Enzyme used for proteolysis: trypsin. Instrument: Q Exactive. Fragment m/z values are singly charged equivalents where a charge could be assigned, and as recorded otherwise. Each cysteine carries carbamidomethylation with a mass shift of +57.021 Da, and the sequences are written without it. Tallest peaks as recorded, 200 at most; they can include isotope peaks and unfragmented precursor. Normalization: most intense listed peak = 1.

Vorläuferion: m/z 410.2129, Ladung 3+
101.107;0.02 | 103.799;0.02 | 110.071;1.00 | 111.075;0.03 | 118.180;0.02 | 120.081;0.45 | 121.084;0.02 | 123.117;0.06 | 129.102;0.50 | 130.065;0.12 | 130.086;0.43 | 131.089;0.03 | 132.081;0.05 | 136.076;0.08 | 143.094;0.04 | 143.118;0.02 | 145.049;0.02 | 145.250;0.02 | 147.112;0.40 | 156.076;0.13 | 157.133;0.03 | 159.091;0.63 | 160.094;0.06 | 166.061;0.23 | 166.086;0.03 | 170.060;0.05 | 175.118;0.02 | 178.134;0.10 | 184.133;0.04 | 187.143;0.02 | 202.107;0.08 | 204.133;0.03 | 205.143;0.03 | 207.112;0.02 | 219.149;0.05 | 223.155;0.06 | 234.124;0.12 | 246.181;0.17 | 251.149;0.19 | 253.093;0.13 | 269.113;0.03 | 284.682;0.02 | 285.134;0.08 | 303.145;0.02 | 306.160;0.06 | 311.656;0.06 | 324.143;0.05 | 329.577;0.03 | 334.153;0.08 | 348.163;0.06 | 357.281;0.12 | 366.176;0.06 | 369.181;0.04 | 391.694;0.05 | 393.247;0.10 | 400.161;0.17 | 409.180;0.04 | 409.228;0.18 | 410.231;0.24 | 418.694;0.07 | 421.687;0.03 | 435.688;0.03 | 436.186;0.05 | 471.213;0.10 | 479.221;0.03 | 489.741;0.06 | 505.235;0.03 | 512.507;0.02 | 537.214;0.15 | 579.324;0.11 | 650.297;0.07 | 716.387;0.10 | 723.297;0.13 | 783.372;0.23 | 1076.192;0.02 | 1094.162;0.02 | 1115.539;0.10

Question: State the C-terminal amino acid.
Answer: K (lysine).

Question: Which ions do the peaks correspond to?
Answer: 147.112 -> y1; 246.181 -> y2; 393.247 -> y3; 579.324 -> y4; 716.387 -> y5; 489.741 -> y7²⁺; 1115.539 -> y8; 251.149 -> b2; 366.176 -> b3; 650.297 -> b5; 418.694 -> b6²⁺; 129.102 -> y1-H2O; 130.086 -> y1-NH3; 348.163 -> b3-H2O; 223.155 -> a2; 253.093 -> int HN(+0.98); 285.134 -> int FH; 306.160 -> int WF-CO; 324.143 -> int HW; 334.153 -> int WF; 400.161 -> int HN(+0.98)F; 471.213 -> int FHW; 101.107 -> imm K; 110.071 -> imm H; 120.081 -> imm F; 159.091 -> imm W; 111.075 -> imm H iso1; 121.084 -> imm F iso1; 131.089 -> y1-NH3 iso1; 160.094 -> imm W iso1

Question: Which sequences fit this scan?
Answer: {"LHN(+0.98)FHWFVK": "secure"}

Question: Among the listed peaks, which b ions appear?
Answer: b2, b3, b5 and b6.

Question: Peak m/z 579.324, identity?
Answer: The ion y4 gives the peak at m/z 579.324; it corresponds to the last 4 residues (WFVK), charge 1+.

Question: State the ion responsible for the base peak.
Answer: You are looking at imm H at m/z 110.071, which corresponds to the immonium ion of histidine.

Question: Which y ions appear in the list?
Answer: y1, y2, y3, y4, y5, y7 and y8.